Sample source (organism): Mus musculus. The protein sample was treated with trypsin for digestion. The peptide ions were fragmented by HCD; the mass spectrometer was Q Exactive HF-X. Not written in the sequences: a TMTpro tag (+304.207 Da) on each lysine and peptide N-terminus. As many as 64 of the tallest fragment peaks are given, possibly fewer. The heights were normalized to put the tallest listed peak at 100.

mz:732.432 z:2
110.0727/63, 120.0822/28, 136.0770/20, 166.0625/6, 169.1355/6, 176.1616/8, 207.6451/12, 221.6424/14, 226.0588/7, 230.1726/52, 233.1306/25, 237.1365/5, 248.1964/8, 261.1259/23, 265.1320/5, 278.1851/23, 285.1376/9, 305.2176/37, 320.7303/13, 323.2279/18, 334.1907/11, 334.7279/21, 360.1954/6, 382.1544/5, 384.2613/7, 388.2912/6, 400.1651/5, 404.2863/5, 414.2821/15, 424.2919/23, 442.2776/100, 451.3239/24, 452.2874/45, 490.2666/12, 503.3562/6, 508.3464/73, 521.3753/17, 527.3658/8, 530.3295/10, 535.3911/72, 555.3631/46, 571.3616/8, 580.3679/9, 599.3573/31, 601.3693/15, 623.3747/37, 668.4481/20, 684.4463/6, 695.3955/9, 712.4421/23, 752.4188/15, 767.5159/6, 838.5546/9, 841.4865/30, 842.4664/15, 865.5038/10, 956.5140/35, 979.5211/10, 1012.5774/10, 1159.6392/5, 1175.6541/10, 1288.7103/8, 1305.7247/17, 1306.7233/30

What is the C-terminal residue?
That is lysine (K).

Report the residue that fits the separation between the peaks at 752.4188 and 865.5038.
Delta = 113.0850; match: leucine or isoleucine (L/I) (residue mass 113.0841).

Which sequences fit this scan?
FFLEN(+0.98)GK
ID confidence: very strong
Alternatives: nothing close

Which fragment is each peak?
{"y1": 451.3239, "y2": 508.3464, "y3": 623.3747, "y4": 752.4188, "y5": 865.5038, "y6": 1012.5774, "b1": 452.2874, "b2": 599.3573, "b3": 712.4421, "b4": 841.4865, "b5": 956.5140, "a1": 424.2919, "a2": 571.3616, "a3": 684.4463, "immonium F": 120.0822, "whole tag": 305.2176}

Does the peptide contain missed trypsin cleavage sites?
No missed sites.

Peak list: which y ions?
y1, y2, y3, y4, y5 and y6.